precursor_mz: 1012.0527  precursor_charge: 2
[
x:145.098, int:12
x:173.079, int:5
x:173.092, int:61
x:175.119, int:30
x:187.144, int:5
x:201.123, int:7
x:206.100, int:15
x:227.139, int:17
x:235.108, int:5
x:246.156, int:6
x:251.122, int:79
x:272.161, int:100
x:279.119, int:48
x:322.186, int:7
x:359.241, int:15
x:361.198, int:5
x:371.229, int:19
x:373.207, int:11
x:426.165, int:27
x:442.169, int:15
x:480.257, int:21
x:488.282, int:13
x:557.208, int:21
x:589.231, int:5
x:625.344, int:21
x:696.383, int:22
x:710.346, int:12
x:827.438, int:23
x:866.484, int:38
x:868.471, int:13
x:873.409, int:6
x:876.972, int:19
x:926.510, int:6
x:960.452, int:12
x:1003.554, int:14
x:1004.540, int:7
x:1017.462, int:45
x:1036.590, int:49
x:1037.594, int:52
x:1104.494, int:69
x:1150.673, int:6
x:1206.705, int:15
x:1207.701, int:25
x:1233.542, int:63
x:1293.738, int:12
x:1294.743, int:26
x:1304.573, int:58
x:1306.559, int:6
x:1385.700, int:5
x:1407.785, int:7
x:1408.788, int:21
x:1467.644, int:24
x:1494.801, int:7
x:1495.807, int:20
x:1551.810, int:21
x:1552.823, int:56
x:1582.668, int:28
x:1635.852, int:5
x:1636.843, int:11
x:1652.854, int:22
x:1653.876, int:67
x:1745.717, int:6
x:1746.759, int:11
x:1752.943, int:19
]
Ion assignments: a2 = 145.098, b2 = 173.092, y1 = 175.119, y2 = 246.156, b3 = 272.161, IAH internal = 322.186, y3 = 359.241, b4 = 371.229, y4 = 488.282, y5 = 625.344, y6 = 696.383, y8 = 866.484, y10 = 1036.590, y10 M+1 = 1037.594, y12 = 1206.705, y13 = 1293.738, y14 = 1407.785, y15 = 1494.801, y16 = 1551.810, y17-NH3 = 1635.852, y17 = 1652.854
Shortlist:
* TAVVTGSNSGIGLGIAHELAR [99%]
PTMs: none
Chemical formula: C86H147N27O29
Theoretical neutral mass: 2022.0858 Da
Cleavages seen: 16 of 20
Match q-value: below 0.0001
Observed mass: 2022.091 Da
Order taken from the database: T1-A2, G10-I11, G12-L13, G14-I15

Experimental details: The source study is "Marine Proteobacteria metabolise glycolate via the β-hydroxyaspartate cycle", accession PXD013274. The sample is from Paracoccus denitrificans PD1222. Conditions of this sample: strain: PD1222; material: cells; time: mid-exponential phase; extract: SDS lysate, tryptic peptides (SP3). The protease here was trypsin. Tandem mass spectra were obtained on Q Exactive.